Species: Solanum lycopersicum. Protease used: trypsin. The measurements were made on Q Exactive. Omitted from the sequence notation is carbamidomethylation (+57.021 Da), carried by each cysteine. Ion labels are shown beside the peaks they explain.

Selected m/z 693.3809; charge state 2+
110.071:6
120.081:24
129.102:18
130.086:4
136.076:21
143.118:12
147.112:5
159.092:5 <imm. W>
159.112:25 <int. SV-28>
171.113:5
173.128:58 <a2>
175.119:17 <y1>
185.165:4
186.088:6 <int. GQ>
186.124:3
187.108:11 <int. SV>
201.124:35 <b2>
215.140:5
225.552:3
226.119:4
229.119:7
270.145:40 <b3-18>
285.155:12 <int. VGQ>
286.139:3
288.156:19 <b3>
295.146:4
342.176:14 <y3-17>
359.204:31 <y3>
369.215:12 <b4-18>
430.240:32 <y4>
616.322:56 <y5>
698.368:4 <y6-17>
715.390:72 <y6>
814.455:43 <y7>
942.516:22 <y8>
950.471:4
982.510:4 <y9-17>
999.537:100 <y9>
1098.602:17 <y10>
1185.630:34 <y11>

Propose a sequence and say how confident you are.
{"SLSVGQVVWAPSR": "99%"}

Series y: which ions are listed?
y1, y3, y4, y5, y6, y7, y8, y9, y10 and y11.